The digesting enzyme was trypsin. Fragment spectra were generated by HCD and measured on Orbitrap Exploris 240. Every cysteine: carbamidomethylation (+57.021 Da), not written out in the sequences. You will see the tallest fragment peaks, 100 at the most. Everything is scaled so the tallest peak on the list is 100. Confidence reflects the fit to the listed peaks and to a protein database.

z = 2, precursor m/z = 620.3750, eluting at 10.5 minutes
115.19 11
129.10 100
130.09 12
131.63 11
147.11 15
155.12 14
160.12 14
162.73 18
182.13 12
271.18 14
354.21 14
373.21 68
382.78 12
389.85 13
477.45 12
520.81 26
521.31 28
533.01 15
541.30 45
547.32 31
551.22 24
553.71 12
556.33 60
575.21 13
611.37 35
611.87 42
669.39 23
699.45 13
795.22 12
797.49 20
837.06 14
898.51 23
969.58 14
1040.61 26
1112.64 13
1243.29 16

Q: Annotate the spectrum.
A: 129.10 y1-H2O, 130.09 y1-NH3, 147.11 y1, 182.13 b2-H2O, 271.18 b3, 373.21 y3, 520.81 y10++, 521.31 y10++ M+1, 541.30 y5, 547.32 b11++, 556.33 y11++, 611.37 precursor-H2O++, 611.87 precursor-NH3++, 669.39 y6, 699.45 b7, 797.49 y7, 969.58 y9, 1040.61 y10

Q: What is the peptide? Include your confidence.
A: KAAATKKPAPEK, 0.99

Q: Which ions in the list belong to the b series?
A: b3, b7 and b11.

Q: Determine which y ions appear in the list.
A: y1, y3, y5, y6, y7, y9, y10 and y11.